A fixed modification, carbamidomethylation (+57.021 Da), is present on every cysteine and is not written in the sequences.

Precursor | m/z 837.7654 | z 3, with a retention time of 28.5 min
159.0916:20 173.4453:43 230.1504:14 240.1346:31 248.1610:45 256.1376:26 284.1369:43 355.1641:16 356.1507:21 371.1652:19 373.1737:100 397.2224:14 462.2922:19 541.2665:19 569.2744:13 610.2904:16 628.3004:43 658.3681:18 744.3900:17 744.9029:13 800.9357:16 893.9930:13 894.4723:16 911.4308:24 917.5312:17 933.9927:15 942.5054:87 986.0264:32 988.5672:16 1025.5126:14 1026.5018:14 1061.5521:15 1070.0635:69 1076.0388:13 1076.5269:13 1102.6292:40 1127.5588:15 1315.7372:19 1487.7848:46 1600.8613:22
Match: KEDPASPWLGDNVNAGRLQ(+0.98)TLTK, probability 0.90; or KEDPASPWLGDNVN(+0.98)AGRLQTLTK, probability 0.05
Molecular formula: C109H175N31O37 | Monoisotopic mass: 2510.2765 Da | Bonds covered: 14 of 22 | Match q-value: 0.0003 | From protein: Major outer membrane protein (HMPREF0397_1003, D5RCR8) | Position in protein: 77-99 | Protein's organism: Fusobacterium nucleatum | Measured neutral mass: 2510.274 Da | Residues the ladder does not order: K1-E2, P4-A5, G10-D11, N12-V13, G16-Q19, T22-K23
Marked peaks (best match):
m/z 159.0916: W immonium
m/z 230.1504: a2+
m/z 240.1346: b2-H2O+
m/z 248.1610: y2+
m/z 355.1641: b3-H2O+
m/z 356.1507: b3-NH3+
m/z 373.1737: b3+
m/z 397.2224: internal PWL
m/z 462.2922: y4+
m/z 541.2665: b5+
m/z 569.2744: internal PWLGD
m/z 610.2904: b6-H2O+
m/z 628.3004: b6+
m/z 658.3681: y12++
m/z 744.3900: y14++
m/z 800.9357: y15++
m/z 893.9930: y16++
m/z 911.4308: b8+
m/z 917.5312: y8+
m/z 933.9927: y17-NH3++
m/z 942.5054: y17++
m/z 986.0264: y18++
m/z 988.5672: y9+
m/z 1025.5126: b19++
m/z 1061.5521: y20-NH3++
m/z 1070.0635: y20++
m/z 1076.0388: b20++
m/z 1102.6292: y10+
m/z 1127.5588: y21++
m/z 1315.7372: y12+
m/z 1487.7848: y14+
m/z 1600.8613: y15+

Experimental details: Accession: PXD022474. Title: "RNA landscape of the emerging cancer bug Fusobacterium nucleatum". The sample originates from Fusobacterium nucleatum subsp. nucleatum ATCC 23726. The sample: strain: ATCC 23726. The protein sample was treated with trypsin for digestion. Spectra were recorded on Orbitrap Fusion using HCD fragmentation.